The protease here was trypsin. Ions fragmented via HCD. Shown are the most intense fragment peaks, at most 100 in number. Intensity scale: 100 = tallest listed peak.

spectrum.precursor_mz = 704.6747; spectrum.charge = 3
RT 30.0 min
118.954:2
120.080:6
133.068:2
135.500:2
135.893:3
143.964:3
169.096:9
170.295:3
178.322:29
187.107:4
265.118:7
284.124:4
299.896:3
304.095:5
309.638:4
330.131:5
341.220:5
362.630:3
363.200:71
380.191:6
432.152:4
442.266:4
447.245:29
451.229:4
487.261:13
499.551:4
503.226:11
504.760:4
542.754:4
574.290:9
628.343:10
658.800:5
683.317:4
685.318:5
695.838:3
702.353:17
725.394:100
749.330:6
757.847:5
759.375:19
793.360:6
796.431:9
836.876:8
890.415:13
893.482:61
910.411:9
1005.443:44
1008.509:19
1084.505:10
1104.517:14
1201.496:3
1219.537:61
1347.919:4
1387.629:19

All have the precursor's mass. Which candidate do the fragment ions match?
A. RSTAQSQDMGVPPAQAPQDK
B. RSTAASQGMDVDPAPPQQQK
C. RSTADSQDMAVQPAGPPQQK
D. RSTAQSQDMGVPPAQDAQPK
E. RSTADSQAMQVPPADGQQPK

The peptide is RSTAASQGMDVDPAPPQQQK (B). Matched b and y ions by option: 5 for A, 20 for B, 3 for C, 4 for D and 1 for E.

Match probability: 0.99
Fragment annotation:
- internal-PA, 169.096
- internal-DPA, 284.124
- internal-GMD, 304.095
- internal-DVD, 330.131
- y6++, 363.200
- b8++, 380.191
- internal-QGMD, 432.152
- y8++, 447.245
- internal-PPQQ, 451.229
- b5, 487.261
- b10++, 503.226
- y9++, 504.760
- b6, 574.290
- y5, 628.343
- b13++, 658.800
- b7-NH3, 685.318
- b7, 702.353
- y6, 725.394
- b8, 759.375
- y7, 796.431
- b9, 890.415
- y8, 893.482
- b18-H2O++, 910.411
- b10, 1005.443
- y9, 1008.509
- b11, 1104.517
- b12, 1219.537
- b14, 1387.629